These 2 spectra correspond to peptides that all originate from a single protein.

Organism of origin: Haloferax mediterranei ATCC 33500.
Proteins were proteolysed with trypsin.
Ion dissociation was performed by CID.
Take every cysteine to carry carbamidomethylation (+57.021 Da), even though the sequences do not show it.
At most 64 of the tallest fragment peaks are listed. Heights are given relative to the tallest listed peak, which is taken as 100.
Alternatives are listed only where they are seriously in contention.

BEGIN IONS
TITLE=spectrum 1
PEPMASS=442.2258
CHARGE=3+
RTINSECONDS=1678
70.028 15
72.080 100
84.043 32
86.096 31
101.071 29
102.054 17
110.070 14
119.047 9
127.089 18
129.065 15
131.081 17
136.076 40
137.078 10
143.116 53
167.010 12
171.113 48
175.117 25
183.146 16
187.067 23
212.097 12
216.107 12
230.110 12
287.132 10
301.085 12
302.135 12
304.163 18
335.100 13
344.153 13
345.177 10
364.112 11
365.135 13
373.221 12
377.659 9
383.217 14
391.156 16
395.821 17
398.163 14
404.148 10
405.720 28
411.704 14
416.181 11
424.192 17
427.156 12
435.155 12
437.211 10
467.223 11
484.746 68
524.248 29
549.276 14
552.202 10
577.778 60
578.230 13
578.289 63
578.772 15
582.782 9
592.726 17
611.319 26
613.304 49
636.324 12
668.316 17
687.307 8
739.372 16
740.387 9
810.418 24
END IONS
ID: VAGESAAGALDHAR (99%)
Annotation: 175.117 y(1), 383.217 y(3), 611.319 y(5), 739.372 y(7), 810.418 y(8), 405.720 y(8)++, 484.746 y(10)++, 549.276 y(11)++, 577.778 y(12)++, 613.304 y(13)++, 171.113 b(2), 143.116 a(2), 101.071 AG-CO internal, 129.065 AG internal, 230.110 SAA internal, 287.132 SAAG internal, 437.211 ALDH internal, 72.080 immonium V, 84.043 immonium E-H2O, 86.096 immonium L/I, 102.054 immonium E, 110.070 immonium H

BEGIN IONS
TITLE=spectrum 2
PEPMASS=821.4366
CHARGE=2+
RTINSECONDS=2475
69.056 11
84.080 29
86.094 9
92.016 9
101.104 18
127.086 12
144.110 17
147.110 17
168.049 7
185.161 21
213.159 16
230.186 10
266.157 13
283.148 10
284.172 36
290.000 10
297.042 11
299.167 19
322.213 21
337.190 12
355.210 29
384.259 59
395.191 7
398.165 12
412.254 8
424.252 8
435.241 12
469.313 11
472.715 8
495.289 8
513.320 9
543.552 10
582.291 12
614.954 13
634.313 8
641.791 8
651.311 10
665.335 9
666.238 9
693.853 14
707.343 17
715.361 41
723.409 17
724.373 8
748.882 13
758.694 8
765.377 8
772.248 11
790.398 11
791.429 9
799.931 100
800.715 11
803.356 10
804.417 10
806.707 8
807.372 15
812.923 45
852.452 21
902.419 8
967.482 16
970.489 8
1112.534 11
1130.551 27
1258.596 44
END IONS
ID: LVK(+43.01)GAYDEPASIAHK (90%)
Annotation: 147.110 y(1), 284.172 y(2), 355.210 y(3), 723.409 y(7), 852.452 y(8), 967.482 y(9), 1130.551 y(10), 1258.596 y(12), 715.361 y(13)++, 213.159 b(2), 384.259 b(3), 790.398 b(7), 1112.534 y(10)-H2O, 424.252 b(4)-NH3, 495.289 b(5)-NH3, 902.419 b(8)-NH3, 185.161 a(2), 812.923 prec-NH3++, 84.080 immonium K-NH3, 86.094 immonium L/I

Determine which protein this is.
proline dehydrogenase (yusM, I3R1E5).

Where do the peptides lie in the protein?
VAGESAAGALDHAR (10-23), LVKGAYDEPASIAHK (159-173).

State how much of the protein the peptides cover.
29 of its 279 residues (10%).